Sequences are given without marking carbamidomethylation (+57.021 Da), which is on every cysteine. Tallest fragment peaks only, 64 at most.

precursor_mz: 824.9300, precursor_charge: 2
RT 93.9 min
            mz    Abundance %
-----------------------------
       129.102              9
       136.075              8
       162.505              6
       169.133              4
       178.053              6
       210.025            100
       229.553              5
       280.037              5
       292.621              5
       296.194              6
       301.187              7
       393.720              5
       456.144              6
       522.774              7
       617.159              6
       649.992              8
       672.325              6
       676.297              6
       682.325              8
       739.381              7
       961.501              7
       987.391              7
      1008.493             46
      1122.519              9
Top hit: KWVLNPGDGAFYGPK [90%]
Modified residues: none
Calculated monoisotopic mass: 1647.8409 Da
Precursor mass error: +2.7 ppm
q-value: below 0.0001
Source protein: Threonine--tRNA ligase, cytoplasmic (tars-1, P52709)
Position in protein: 529-543
Observed mass: 1647.845 Da
Stretches of unproven order: K1-L4, P6-D8, G9-Y12, G13-K15
Peak annotations: 301.187 -> y3 | 739.381 -> y7 | 1008.493 -> y10 | 1122.519 -> y11 | 129.102 -> y1-H2O | 136.075 -> imm. Y

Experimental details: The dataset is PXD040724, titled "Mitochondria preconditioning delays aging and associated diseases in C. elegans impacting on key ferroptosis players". Sample: Caenorhabditis elegans. Sample conditions: material: whole worms; extract: tryptic digest of worm lysate. Protease for the digest: trypsin. Measured on Q Exactive.